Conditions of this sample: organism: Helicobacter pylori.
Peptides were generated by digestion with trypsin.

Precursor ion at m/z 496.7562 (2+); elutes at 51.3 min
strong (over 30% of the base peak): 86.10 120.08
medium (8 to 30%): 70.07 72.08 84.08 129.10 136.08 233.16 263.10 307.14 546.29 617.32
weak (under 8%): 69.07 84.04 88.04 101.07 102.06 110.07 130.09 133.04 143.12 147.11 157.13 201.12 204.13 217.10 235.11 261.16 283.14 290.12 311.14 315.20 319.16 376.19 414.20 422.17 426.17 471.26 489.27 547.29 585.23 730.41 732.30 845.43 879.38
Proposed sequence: FDLAGGLDGK (prob. 0.99)
PTMs: none; Calculated mass: 991.4975 Da; Explained intensity: 67%; Bonds covered: 8 of 9; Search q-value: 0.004; Measured neutral mass: 991.498 Da
Assignments: 86.10 = imm(L/I); 120.08 = imm(F); 263.10 = b2; 129.10 = y1-H2O; 84.08 = imm(K-NH3); 546.29 = y6; 617.32 = y7; 235.11 = a2; 147.11 = y1; 204.13 = y2; 730.41 = y8; 319.16 = y3; 88.04 = imm(D); 845.43 = y9; 130.09 = y1-NH3; 376.19 = b3; 471.26 = y5-H2O; 489.27 = y5